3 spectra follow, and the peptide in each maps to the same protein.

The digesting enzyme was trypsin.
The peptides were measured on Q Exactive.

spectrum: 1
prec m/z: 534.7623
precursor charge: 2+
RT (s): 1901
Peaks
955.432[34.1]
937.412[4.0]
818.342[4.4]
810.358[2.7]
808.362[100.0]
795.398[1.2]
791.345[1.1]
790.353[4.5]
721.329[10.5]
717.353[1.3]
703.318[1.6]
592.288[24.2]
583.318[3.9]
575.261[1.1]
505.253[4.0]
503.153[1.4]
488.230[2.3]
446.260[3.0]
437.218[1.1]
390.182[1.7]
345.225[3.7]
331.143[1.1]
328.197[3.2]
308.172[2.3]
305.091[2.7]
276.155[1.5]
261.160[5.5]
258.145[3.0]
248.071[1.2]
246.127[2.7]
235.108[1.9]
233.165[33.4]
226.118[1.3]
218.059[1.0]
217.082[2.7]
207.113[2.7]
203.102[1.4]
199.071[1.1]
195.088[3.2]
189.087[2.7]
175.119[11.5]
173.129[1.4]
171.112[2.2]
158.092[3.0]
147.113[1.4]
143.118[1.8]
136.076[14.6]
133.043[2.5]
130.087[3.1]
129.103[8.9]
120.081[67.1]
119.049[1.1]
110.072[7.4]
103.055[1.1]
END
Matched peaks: {"175.119": "y1 +R", "345.225": "y3 +GI", "505.253": "y4 +C[Carbamidomethyl]", "592.288": "y5 +S", "721.329": "y6 +E", "808.362": "y7 +S", "955.432": "y8 +F", "261.160": "b2 +IF", "158.092": "y1-NH3", "328.197": "y3-NH3", "488.230": "y4-NH3", "575.261": "y5-NH3", "703.318": "y6-H2O", "790.353": "y7-H2O", "233.165": "a2", "143.118": "int(GI-CO)", "171.112": "int(GI)", "189.087": "int(SE-CO)", "199.071": "int(SE-H2O)", "207.113": "int(FS-CO)", "217.082": "int(SE)", "218.059": "int(C[Carbamidomethyl]G)", "235.108": "int(FS)", "248.071": "int(SC[Carbamidomethyl])", "305.091": "int(SC[Carbamidomethyl]G)", "331.143": "int(C[Carbamidomethyl]GI)", "120.081": "Imm-F", "133.043": "Imm-C(cam)"}
Top candidate: IFSESC[Carbamidomethyl]GIR
Estimated probability: 99%

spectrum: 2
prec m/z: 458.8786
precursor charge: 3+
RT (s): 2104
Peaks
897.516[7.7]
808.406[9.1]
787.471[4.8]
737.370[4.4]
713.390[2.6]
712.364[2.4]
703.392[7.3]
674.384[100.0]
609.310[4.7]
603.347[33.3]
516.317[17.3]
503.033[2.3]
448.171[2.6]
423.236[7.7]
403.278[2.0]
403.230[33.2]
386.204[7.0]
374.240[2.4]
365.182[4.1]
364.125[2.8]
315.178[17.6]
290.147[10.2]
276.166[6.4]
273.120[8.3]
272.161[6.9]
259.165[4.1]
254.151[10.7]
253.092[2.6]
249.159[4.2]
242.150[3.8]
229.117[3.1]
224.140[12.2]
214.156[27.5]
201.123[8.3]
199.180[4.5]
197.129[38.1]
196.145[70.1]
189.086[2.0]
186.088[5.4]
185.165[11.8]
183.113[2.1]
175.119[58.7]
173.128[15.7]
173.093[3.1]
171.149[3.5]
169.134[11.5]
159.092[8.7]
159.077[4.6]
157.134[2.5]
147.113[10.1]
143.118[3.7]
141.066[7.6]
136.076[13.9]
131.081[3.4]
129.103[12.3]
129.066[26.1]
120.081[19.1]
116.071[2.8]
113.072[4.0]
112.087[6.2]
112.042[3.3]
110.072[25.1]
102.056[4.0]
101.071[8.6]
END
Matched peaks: {"175.119": "y1 +R", "276.166": "y2 +T", "423.236": "y3 +F", "609.310": "y4 +W", "737.370": "y5 +Q", "808.406": "y6 +A", "186.088": "b2 +NA", "101.071": "Imm-Q", "102.056": "Imm-E", "110.072": "Imm-H", "112.087": "Imm-R-NH3", "120.081": "Imm-F", "159.092": "Imm-W"}
Top candidate: NAEDHAQWFTR
Estimated probability: 99%
Probably co-isolated: QIASIIDR, charge 2, m/z 458.27; its peaks: b2 242.150, y2 290.147, y3 403.230, y4 516.317, y5 603.347, y6 674.384, y7 787.471

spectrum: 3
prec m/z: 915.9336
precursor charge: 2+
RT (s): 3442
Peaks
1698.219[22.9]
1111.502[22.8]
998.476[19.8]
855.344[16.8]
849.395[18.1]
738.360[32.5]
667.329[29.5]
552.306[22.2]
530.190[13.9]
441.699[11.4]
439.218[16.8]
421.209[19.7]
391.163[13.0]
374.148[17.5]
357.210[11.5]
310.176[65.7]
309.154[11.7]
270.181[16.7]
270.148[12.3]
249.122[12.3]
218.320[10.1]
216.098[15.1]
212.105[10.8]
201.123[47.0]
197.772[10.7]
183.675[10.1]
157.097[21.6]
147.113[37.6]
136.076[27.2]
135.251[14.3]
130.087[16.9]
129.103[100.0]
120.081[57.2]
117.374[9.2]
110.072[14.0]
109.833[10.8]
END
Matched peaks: {"147.113": "y1 +K", "310.176": "y2 +Y", "439.218": "y3 +E", "552.306": "y4 +I", "667.329": "y5 +D", "738.360": "y6 +A", "1111.502": "y9 +NMQ", "157.097": "b2 +GV", "270.181": "b3 +I", "357.210": "b4 +S", "130.087": "y1-NH3", "421.209": "y3-H2O", "849.395": "y7-NH3", "129.103": "a2", "201.123": "int(IS)", "374.148": "int(NMQ)", "391.163": "int(FEN)", "120.081": "Imm-F", "136.076": "Imm-Y"}
Top candidate: GVISSFENMQADIEYK
Estimated probability: 99%

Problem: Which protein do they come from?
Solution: Outer membrane efflux protein (TPE_0412, S5ZY33, Treponema pedis).

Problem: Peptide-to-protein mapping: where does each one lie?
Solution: IFSESCGIR (238-246), NAEDHAQWFTR (433-443), GVISSFENMQADIEYK (444-459).

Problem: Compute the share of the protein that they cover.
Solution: They cover 36 of 488 residues (7%).